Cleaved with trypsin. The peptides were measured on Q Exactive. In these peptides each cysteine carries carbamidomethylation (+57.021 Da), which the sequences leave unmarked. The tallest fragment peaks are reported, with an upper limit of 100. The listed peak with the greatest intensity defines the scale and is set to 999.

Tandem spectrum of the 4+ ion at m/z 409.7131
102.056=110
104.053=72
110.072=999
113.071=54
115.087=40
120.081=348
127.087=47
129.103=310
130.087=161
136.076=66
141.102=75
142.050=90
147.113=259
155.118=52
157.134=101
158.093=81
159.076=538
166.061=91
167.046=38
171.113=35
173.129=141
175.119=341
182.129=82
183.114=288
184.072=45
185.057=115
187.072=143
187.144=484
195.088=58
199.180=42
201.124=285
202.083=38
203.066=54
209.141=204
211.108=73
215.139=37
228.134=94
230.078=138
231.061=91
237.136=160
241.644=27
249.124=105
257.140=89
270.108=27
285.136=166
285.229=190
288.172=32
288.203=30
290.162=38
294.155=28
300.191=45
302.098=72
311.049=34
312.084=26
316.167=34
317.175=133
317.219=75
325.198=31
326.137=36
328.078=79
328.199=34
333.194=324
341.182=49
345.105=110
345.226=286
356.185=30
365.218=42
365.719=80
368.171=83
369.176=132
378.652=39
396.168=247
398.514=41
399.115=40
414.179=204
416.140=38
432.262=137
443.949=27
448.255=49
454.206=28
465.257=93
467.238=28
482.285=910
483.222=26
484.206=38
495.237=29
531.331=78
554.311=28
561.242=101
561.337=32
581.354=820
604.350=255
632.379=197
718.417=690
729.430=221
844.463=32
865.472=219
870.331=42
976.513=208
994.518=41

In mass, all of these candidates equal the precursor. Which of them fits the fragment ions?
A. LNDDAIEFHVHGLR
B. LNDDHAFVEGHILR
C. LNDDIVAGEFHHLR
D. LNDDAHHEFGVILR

Option A: LNDDAIEFHVHGLR. Matches (b and y ions) = 11 for A, 3 for B, 4 for C and 4 for D.

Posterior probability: 0.99
Marked peaks: 110.072: immonium H; 482.285: y4; 581.354: y5; 718.417: y6; 120.081: immonium F; 175.119: y1; 345.226: y3; 396.168: int(EFH-H2O); 865.472: y7; 976.513: y8-H2O; 414.179: int(EFH); 102.056: immonium E; 345.105: int(NDD); 228.134: b2; 465.257: y4-NH3; 158.093: y1-NH3; 211.108: b2-NH3; 302.098: int(DDA); 994.518: y8; 416.140: int(NDDA); 326.137: b3-NH3; 328.199: y3-NH3; 288.203: y2; 554.311: y9^2; 294.155: int(VHG); 241.644: y4^2